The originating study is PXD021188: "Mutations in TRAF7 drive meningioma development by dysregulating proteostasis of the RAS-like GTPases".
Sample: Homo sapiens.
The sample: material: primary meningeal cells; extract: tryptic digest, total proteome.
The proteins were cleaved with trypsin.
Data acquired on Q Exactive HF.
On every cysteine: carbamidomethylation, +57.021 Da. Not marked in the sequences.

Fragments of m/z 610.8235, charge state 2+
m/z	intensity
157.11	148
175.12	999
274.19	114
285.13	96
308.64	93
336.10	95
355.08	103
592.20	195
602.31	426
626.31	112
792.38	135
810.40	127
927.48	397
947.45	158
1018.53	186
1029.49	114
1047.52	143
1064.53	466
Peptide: RHFNAPSHVR, 99%
Monoisotopic mass: 1219.6323 Da
Precursor mass error: +0.1 ppm
Bonds covered: 6 of 9
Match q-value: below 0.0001
Species: Homo sapiens
Annotation:
175.12,y1 +R
274.19,y2 +V
927.48,y8
1064.53,y9 +H
626.31,b5
810.40,b7 +PS
947.45,b8 +H
157.11,y1-18
1047.52,y9-17
792.38,b7-18
1029.49,b9-17
602.31,precursor-17^2
285.13,internal HF